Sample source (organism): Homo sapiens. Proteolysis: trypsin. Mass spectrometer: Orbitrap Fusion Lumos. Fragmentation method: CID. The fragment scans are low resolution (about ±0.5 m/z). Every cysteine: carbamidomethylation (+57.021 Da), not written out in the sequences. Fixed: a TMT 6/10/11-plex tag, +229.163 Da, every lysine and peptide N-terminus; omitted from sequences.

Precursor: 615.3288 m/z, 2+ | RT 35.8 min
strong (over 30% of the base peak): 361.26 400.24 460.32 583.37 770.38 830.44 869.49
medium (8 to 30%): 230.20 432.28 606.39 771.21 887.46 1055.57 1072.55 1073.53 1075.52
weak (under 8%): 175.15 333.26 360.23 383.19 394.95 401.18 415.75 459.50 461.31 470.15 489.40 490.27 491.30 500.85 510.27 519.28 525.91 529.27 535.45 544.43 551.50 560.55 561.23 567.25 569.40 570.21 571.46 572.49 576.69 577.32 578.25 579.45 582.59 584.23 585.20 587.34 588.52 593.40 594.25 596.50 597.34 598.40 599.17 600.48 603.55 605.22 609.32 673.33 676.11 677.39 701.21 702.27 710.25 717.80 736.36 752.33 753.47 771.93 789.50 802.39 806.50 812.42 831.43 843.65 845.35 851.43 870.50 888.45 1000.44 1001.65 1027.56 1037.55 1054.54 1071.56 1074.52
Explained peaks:
ion	m/z
y4	400.24
y7 +GSE	673.33
y8 +P	770.38
y9 +V	869.49
b1 +M	361.26
b2 +V	460.32
b6	830.44
b7 +G	887.46
b9 +PA	1055.57
y4-NH3	383.19
b4-NH3	597.34
b6-H2O	812.42
a1	333.26
a2	432.28
a9	1027.56
parent-H2O++	606.39
y4 M+1	401.18
b2 M+1	461.31
y8 M+1	771.21
b6 M+1	831.43
y9 M+1	870.50
b7 M+1	888.45
Sequence: MVPGSEGPAR
Confidence in the match: 99%
Formula: C49[13C]4H89N14[15N]O16S
Calculated monoisotopic mass: 1228.6437 Da
Error: -0.5 ppm
Bonds covered: 6 of 9
Order taken from the database: G4-E6, P8-A9